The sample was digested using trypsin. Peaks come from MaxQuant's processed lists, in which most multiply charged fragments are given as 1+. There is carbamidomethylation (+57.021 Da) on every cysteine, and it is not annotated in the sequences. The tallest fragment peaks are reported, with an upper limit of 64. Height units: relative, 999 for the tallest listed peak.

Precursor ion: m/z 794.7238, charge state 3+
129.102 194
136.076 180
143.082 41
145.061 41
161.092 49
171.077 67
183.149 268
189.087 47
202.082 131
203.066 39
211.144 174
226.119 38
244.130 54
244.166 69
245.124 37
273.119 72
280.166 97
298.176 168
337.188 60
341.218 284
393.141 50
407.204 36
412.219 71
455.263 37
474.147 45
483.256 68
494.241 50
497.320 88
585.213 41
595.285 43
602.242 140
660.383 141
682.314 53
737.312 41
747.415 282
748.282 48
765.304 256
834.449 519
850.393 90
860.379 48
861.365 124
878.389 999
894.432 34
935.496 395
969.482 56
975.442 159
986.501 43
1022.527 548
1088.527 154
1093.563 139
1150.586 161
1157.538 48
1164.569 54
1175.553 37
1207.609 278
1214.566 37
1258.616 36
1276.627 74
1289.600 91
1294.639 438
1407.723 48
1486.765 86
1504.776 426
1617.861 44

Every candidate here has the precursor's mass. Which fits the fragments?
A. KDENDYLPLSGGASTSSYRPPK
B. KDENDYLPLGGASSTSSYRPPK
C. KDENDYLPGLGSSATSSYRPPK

A
b and y ions matched in the spectrum: 23 for A, 18 for B and 17 for C.

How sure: confident
Annotated peaks:
129.10	y1-H2O
136.08	Imm-Y
145.06	internal SG
161.09	internal ST-CO
171.08	internal ST-H2O
183.15	internal LP-CO
189.09	internal ST
202.08	internal SGG
211.14	internal LP
226.12	b2-H2O
244.13	b2
244.17	y2
273.12	internal SGGA
280.17	internal PLS-H2O
298.18	internal PLS
341.22	y3
393.14	internal NDY
407.20	internal SYR
412.22	internal PLSGG
474.15	internal DEND
483.26	internal PLSGGA
497.32	y4
585.21	b5-NH3
602.24	b5
660.38	y5
737.31	a6
747.42	y6
748.28	b6-NH3
765.30	b6
834.45	y7
850.39	a7
860.38	b7-H2O
861.37	b7-NH3
878.39	b7
935.50	y8
975.44	b8
1022.53	y9
1088.53	b9
1093.56	y10
1150.59	y11
1157.54	b10-H2O
1175.55	b10
1207.61	y12
1214.57	b11-H2O
1276.63	y13-H2O
1289.60	b12
1294.64	y13
1407.72	y14
1486.77	y15-H2O
1504.78	y15
1617.86	y16